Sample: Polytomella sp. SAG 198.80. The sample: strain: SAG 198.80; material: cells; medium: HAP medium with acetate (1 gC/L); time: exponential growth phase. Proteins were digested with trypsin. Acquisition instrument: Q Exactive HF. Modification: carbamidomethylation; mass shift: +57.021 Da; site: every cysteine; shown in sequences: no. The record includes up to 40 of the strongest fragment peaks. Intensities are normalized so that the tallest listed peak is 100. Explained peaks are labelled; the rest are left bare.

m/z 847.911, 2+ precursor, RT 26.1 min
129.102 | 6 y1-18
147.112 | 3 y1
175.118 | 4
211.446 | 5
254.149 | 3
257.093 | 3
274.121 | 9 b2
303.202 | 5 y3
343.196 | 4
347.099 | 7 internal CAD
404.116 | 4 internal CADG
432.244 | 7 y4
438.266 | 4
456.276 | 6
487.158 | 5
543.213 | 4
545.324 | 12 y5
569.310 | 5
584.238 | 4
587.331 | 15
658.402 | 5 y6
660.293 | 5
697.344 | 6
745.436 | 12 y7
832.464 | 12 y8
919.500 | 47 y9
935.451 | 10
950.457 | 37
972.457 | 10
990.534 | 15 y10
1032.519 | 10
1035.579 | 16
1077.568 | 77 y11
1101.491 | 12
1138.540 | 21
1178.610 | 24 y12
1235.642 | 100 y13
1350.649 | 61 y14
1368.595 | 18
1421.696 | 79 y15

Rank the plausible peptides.
#1 ICADGTSASSSLLEGVK (99%)

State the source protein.
Probable methylthioribulose-1-phosphate dehydratase (PPAR00522_LOCUS7023, A0A7S0YHE9, Polytomella parva), residues 252 to 268.

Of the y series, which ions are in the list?
y1, y3, y4, y5, y6, y7, y8, y9, y10, y11, y12, y13, y14 and y15.

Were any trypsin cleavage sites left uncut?
None were missed.